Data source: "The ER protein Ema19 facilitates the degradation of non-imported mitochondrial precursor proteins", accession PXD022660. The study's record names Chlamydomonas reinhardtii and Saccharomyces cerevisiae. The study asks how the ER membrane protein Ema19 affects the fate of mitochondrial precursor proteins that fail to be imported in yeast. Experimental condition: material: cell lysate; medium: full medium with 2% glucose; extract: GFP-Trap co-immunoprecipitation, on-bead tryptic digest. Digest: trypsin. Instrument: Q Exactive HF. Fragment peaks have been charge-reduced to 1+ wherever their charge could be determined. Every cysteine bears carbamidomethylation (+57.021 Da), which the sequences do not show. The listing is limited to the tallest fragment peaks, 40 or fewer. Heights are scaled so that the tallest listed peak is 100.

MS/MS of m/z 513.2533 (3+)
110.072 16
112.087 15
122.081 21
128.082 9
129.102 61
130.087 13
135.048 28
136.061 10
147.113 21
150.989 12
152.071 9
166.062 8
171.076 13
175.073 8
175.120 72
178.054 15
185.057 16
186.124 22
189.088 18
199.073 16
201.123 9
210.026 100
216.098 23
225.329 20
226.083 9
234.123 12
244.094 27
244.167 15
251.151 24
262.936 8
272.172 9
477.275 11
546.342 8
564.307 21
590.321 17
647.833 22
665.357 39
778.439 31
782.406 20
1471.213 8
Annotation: y1 +R (175.12), y4 +SSK (477.28), y5 +S (564.31), y6 +T (665.36), y7 +L (778.44), y11++ (590.32), y12++ +D (647.83), b2 +NE (244.09), b2-H2O (226.08), a2 (216.10), R-NH3 immonium (112.09)
ID: NEDSEGKLTSSSKR
Certainty: 99%
Formula: C60H104N20O27; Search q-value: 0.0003; Organism: Saccharomyces cerevisiae; Precursor neutral mass: 1536.738 Da; Residues the ladder does not order: N1-E2, S4-K7, S11-K13